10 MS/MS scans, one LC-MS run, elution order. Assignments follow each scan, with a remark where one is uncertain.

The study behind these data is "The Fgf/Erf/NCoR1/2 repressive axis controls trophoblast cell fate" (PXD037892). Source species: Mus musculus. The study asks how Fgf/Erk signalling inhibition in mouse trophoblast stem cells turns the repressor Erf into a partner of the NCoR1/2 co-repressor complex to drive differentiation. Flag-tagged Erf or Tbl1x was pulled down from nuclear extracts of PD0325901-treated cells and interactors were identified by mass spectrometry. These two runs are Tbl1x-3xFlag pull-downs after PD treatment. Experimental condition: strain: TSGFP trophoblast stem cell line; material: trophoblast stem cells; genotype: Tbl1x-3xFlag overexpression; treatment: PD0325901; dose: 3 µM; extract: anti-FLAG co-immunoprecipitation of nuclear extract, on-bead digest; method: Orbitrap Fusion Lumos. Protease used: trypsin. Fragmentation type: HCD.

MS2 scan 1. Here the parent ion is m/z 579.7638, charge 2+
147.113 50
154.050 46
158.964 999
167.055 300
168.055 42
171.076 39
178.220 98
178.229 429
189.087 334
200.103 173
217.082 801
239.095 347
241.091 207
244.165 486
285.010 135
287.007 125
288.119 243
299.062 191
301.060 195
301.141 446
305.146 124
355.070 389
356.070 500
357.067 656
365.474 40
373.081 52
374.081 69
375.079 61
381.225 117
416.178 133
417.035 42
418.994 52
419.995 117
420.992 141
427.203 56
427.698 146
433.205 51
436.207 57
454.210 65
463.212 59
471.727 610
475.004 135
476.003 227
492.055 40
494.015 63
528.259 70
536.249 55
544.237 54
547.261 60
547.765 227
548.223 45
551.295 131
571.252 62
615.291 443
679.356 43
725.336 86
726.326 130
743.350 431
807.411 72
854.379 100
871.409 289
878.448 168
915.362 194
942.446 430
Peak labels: 147.113 y1 +K; 244.165 y2 +P; 381.225 y3 +H; 548.223 y4 +S[Phospho]; 942.446 y8; 471.727 y8^2; 536.249 y9^2 +E; 217.082 b2 +SE; 915.362 b8; 551.295 y5-98; 463.212 y8-17^2; 189.087 a2; 571.252 prec-17^2
What it could be:
#1 SEPPVTS[Phospho]HPK (confidence 0.60)

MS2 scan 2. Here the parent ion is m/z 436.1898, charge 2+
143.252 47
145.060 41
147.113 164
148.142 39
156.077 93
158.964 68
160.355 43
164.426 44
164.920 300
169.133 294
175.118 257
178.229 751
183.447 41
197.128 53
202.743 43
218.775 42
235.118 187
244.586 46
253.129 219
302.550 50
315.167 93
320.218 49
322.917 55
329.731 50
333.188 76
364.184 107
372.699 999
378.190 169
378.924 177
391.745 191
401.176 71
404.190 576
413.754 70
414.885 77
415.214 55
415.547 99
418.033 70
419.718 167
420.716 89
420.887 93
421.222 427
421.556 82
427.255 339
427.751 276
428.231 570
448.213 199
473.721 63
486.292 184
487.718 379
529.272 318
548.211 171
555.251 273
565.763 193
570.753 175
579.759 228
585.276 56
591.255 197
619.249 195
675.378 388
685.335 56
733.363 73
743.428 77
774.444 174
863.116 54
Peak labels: 156.077 y1 +H; 253.129 y2 +P; 401.176 b3 +RED; 548.211 b4 +M[Oxidation]; 619.249 b5 +A; 235.118 y2-18; 555.251 b5-64; 591.255 a5; 404.190 prec-64^2
What it could be:
#1 REDM[Oxidation]APH (confidence 0.60)

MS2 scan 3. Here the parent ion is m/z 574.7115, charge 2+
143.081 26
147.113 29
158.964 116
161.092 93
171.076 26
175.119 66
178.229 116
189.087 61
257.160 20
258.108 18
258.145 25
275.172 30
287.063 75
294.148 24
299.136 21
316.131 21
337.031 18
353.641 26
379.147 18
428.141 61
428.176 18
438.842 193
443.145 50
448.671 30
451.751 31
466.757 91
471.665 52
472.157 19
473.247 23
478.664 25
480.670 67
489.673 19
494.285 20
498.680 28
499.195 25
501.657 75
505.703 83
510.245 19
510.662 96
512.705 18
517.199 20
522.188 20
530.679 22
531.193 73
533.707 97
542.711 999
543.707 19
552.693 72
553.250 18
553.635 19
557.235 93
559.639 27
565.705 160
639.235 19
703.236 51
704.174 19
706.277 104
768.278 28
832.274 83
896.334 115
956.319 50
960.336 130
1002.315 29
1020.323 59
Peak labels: 147.113 y1 +K; 294.148 y2 +M[Oxidation]; 443.145 y3 +C[Methylthio]; 832.274 y6 +E[Cation:Na]TH; 960.336 y7 +Q; 480.670 y7^2; 531.193 y8^2 +T; 189.087 b2 +ST; 706.277 b6; 353.641 b6^2; 428.141 b7^2 +C[Methylthio]; 1002.315 b8 +M[Oxidation]; 501.657 b8^2; 379.147 y3-64; 768.278 y6-64; 896.334 y7-64; 448.671 y7-64^2; 471.665 y7-18^2; 472.157 y7-17^2; 499.195 y8-64^2; 522.188 y8-18^2; 171.076 b2-18; 299.136 b3-18; 161.092 a2; 542.711 prec-64^2; 565.705 prec-18^2
What it could be:
#1 STQETHC[Methylthio]M[Oxidation]K and a sodium ion in place of a proton (+21.982 Da), position not fixed by the fragments (confidence 0.90)
Protein match: E3 ubiquitin-protein ligase TRIM21 (Trim21, Q62191)
Protein positions: 90-98

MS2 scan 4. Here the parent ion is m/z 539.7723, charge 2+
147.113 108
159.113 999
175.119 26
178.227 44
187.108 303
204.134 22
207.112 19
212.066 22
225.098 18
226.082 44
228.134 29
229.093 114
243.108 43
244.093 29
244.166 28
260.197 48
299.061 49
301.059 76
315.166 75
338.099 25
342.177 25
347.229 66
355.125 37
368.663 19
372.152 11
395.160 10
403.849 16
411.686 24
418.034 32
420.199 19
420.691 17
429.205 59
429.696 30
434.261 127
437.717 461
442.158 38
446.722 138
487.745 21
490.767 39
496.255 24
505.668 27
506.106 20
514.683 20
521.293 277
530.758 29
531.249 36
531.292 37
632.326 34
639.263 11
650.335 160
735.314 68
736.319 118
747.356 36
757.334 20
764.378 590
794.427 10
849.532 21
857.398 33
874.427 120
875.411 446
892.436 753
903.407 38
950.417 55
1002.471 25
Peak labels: 147.113 y1 +K; 260.197 y2 +L; 347.229 y3 +S; 434.261 y4 +S; 521.293 y5 +S; 650.335 y6 +E; 764.378 y7 +N; 892.436 y8 +Q; 446.722 y8^2; 496.255 y9^2 +V; 187.108 b2 +SV; 315.166 b3 +Q; 429.205 b4 +N; 632.326 y6-18; 747.356 y7-17; 874.427 y8-18; 875.411 y8-17; 437.717 y8-18^2; 487.745 y9-17^2; 159.113 a2; 226.082 NE-18 internal; 228.134 VQ internal; 243.108 QN internal; 244.093 NE internal; 342.177 VQN internal; 372.152 QNE internal
What it could be:
#1 SVQNESSSLK (confidence 0.99)
Elemental formula: C43H75N13O19
Monoisotopic mass: 1077.5302 Da
Protein match: E3 SUMO-protein ligase RanBP2 (Ranbp2, Q9ERU9)
Protein positions: 1627-1636

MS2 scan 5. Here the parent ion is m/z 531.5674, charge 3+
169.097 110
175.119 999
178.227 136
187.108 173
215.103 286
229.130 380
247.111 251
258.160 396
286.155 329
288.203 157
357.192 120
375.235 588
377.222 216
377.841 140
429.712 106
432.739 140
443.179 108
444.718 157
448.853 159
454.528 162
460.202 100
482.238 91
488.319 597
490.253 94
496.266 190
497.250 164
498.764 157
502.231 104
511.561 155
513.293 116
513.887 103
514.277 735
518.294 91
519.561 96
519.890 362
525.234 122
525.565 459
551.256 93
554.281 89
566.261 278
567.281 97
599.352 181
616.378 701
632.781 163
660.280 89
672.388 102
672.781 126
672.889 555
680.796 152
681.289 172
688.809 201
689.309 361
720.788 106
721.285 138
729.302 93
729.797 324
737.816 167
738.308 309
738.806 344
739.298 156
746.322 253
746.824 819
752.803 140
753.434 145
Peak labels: 175.119 y1 +R; 288.203 y2 +L; 375.235 y3 +S; 488.319 y4 +L; 616.378 y5 +Q; 753.434 y6 +H; 377.222 y6^2; 498.764 y8^2 +NE; 632.781 y10^2 +D[Cation:Al]E; 460.202 y11^3 +N; 215.103 b2 +VD; 599.352 y5-17; 432.739 y7-18^2; 490.253 y8-17^2; 554.281 y9-18^2; 680.796 y11-18^2; 681.289 y11-17^2; 738.308 y12-18^2; 738.806 y12-17^2; 187.108 a2; 525.565 prec-18^3
What it could be:
#1 VDNDENEHQLSLR + an aluminium ion in place of three protons (+23.958 Da) (site open) (confidence 0.90)
Protein match: Nucleophosmin (Npm1, Q61937)
Protein positions: 33-45

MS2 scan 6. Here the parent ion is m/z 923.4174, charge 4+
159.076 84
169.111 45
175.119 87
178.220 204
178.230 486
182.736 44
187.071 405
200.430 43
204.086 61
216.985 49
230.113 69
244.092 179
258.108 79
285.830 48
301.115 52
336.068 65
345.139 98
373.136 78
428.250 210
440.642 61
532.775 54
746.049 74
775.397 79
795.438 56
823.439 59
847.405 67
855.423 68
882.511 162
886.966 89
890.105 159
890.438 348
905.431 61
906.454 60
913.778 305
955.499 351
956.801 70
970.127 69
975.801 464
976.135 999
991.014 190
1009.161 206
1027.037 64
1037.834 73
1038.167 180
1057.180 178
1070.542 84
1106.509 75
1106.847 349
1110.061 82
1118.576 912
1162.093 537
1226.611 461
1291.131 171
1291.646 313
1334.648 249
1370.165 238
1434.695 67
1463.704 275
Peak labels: 175.119 y1 +R; 882.511 y8; 886.966 y15^2; 955.499 y16^2 +H; 991.014 y17^2 +A; 1118.576 y20^2 +PSA; 746.049 y20^3; 1162.093 y21^2 +S; 1226.611 y22^2 +E; 1291.131 y23^2 +E; 1334.648 y24^2 +S; 890.105 y24^3; 1370.165 y25^2 +A; 913.778 y25^3; 1434.695 y26^2 +E; 956.801 y26^3; 975.801 y27^3 +G; 1037.834 y29^3 +SV; 1106.509 y31^3 +C[Methylthio]G; 187.071 b2 +DA; 244.092 b3 +G; 373.136 b4 +E; 1110.061 y20-17^2; 159.076 a2; 345.139 a4; 230.113 SAA internal; 258.108 AGE internal; 336.068 GEC[Methylthio] internal; 890.438 y24^3 M+1; 976.135 y27^3 M+1; 1038.167 y29^3 M+1; 1106.847 y31^3 M+1
What it could be:
#1 DAGEC[Methylthio]GSVGEASEESPSAAHQWRPHADAQKPSPVR selected as M+1 (confidence 0.99)
Elemental formula: C152H233N49O55S2
Monoisotopic mass: 3688.6383 Da
Protein match: MKIAA0187 protein (Bms1, Q6ZQH0)
Protein positions: 545-579

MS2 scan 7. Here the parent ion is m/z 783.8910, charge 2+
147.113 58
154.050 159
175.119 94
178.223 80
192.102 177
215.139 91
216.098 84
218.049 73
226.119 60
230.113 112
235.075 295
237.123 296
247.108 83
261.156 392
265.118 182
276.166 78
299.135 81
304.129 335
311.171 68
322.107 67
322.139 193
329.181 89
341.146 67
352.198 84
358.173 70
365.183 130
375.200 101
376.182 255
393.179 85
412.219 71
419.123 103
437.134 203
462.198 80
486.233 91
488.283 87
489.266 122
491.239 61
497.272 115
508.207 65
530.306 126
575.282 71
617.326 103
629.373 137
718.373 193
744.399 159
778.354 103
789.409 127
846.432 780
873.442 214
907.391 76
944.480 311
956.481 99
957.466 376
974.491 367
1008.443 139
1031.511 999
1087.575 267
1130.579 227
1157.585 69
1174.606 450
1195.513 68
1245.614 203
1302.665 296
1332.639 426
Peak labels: 147.113 y1 +K; 261.156 y2 +N; 376.182 y3 +N[Deamidated]; 489.266 y4 +L; 617.326 y5 +Q; 718.373 y6 +T; 789.409 y7 +A; 846.432 y8 +G; 974.491 y9 +Q; 1087.575 y10 +L; 1174.606 y11 +S; 1302.665 y13 +GA; 265.118 b2 +YT; 322.139 b3 +G; 393.179 b4 +A; 358.173 y3-18; 956.481 y9-18; 957.466 y9-17; 1157.585 y11-17; 247.108 b2-18; 304.129 b3-18; 462.198 b5-18; 575.282 b6-18; 237.123 a2; 365.183 a4; 216.098 GAS internal; 230.113 TQ internal; 311.171 SLQ-18 internal; 329.181 SLQ internal
What it could be:
#1 YTGASLQGATQLN[Deamidated]NK (confidence 0.90)
#2 YTGASLQGATQ[Deamidated]LNNK (confidence 0.05)
Elemental formula: C66H107N19O25
Monoisotopic mass: 1565.7686 Da
Protein match: Histone deacetylase 3 (Hdac3, O88895)
Protein positions: 107-121

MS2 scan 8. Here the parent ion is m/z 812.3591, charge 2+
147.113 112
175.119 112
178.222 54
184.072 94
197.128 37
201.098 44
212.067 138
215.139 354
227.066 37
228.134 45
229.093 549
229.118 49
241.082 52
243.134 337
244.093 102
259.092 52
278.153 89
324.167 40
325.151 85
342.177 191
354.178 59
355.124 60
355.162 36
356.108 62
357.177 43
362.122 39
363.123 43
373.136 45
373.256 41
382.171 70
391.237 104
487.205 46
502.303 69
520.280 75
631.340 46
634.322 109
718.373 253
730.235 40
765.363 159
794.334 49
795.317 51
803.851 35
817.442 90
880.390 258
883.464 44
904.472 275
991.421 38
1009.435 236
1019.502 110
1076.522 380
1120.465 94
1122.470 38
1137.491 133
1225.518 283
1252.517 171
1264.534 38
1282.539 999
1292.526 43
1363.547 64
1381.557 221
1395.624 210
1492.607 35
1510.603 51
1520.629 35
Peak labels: 175.119 y1 +R; 373.256 y3 +VV; 502.303 y4 +E; 631.340 y5 +E; 718.373 y6 +S; 817.442 y7 +V; 904.472 y8 +S; 1019.502 y9 +D; 1076.522 y10 +G; 1225.518 y11 +C[Methylthio]; 1282.539 y12 +G; 1395.624 y13 +L; 229.093 b2 +NN; 342.177 b3 +L; 1264.534 y12-18; 212.067 b2-17; 324.167 b3-18; 325.151 b3-17; 382.171 b4-17; 201.098 a2; 803.851 prec-17^2; 228.134 NL internal; 229.118 EV internal; 241.082 EE-18 internal; 259.092 EE internal
What it could be:
#1 NNLGC[Methylthio]GDSVSEEVVR (confidence 0.99)
Elemental formula: C63H106N20O26S2
Monoisotopic mass: 1622.7029 Da
Protein match: Probable helicase senataxin (Setx, A2AKX3)
Protein positions: 1108-1122

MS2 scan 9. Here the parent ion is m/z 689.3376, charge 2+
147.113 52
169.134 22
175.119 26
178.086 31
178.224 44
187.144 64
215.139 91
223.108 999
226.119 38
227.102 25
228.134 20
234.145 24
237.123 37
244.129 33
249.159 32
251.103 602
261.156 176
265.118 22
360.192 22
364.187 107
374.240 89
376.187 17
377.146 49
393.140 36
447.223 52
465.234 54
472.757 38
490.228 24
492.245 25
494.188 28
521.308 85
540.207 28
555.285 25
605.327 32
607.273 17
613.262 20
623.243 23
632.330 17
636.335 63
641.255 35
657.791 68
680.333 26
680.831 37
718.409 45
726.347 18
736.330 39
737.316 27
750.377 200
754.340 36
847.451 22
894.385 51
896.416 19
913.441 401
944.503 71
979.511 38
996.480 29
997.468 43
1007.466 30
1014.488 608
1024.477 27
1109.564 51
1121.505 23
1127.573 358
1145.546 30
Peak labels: 147.113 y1 +K; 261.156 y2 +N; 374.240 y3 +I; 521.308 y4 +F; 636.335 y5 +D; 750.377 y6 +N; 913.441 y7 +Y; 1014.488 y8 +T; 1127.573 y9 +L; 251.103 b2 +SY; 364.187 b3 +L; 465.234 b4 +T; 244.129 y2-17; 896.416 y7-17; 996.480 y8-18; 997.468 y8-17; 1109.564 y9-18; 555.285 y9-18^2; 447.223 b4-18; 223.108 a2; 680.333 prec-18^2; 680.831 prec-17^2; 187.144 LT-28 internal; 215.139 LT internal; 228.134 IN internal; 237.123 TY-28 internal; 265.118 TY internal; 376.187 DFI internal; 377.146 NDF internal; 393.140 YND internal; 490.228 NDFI internal; 492.245 LTYN internal; 494.188 TYND internal; 540.207 YNDF internal
What it could be:
#1 SYLTYNDFINK (confidence 0.99)
Elemental formula: C64H92N14O20
Monoisotopic mass: 1376.6612 Da
Protein match: DNA topoisomerase 2-alpha (Top2a, Q01320)
Protein positions: 690-700

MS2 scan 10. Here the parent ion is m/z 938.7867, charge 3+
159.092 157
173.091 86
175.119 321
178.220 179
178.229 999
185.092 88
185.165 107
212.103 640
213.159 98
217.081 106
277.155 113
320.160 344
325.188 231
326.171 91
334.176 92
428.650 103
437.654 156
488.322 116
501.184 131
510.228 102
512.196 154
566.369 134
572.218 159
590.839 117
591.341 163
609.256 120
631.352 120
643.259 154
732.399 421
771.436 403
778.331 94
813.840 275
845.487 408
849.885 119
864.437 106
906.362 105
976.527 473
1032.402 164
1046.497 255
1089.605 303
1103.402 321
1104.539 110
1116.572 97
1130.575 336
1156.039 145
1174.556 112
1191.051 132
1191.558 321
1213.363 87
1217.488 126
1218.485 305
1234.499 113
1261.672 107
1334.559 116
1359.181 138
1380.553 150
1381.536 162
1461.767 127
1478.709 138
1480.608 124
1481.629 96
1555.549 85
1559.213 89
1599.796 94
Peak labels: 175.119 y1 +R; 631.352 y5; 732.399 y6 +T; 845.487 y7 +L; 976.527 y8 +M; 1089.605 y9 +I; 1461.767 y13; 864.437 y15^2 +HE; 1191.051 y21^2; 320.160 b3 +VGY; 1334.559 b12-18; 334.176 GYL internal; 1191.558 y21^2 M+1
What it could be:
#1 VGYLAASQC[Methylthio]FHEGTDVIMLTTNQIR selected as M+1 (confidence 0.90)
Elemental formula: C121H193N33O38S3
Monoisotopic mass: 2812.3346 Da
Protein match: AP-3 complex subunit delta-1 (Ap3d1, O54774)
Protein positions: 93-117